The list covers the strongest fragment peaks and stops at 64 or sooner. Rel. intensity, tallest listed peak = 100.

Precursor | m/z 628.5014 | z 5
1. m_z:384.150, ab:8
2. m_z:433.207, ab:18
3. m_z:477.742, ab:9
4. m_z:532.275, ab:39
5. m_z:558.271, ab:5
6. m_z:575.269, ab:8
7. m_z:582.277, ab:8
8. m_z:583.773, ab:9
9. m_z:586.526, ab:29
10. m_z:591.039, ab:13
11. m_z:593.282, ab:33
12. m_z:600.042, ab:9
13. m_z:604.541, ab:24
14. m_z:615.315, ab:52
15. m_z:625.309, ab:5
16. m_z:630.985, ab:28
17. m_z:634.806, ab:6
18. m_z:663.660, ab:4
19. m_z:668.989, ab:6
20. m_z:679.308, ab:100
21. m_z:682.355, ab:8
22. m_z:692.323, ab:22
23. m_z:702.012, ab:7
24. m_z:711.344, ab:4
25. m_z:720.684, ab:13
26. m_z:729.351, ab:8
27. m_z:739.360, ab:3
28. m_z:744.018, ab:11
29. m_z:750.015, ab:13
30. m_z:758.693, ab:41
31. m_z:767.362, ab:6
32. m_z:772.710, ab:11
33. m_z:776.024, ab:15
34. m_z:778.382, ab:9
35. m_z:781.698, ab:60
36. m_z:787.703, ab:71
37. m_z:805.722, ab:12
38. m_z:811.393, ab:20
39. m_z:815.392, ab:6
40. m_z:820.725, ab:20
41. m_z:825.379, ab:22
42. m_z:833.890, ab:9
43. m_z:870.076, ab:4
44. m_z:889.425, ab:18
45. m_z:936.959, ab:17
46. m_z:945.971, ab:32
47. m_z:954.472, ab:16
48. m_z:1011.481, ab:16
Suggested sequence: LRPEGEEAEKEDEHKIPN(deam)GNSVM(ox)VEER 0.75; else LRPEGEEAEKEDEHKIPNGN(deam)SVM(ox)VEER 0.15
Fragment matches (first sequence):
y3	433.207
y4	532.275
y5	679.308
y6	778.382
b6	682.355
b7	811.393
b9	1011.481
b11++	634.806
b12++	692.323
b14++	825.379
b15++	889.425
b15+++	593.282
b16++	945.971
b16+++	630.985
b19+++	720.684
b20+++	758.693
b21+++	787.703
b22+++	820.725
y5-CH4SO	615.315
b16-H2O++	936.959
int(PN(deam)GN)	384.150

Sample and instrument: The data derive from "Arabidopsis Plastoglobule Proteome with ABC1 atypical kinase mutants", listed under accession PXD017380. The biological material was derived from Arabidopsis thaliana. Sample details: strain: Col-0; time: 2.5 weeks growth; medium: soil, 16 hour photoperiod. Cleavage enzyme: trypsin. The data come from Q Exactive.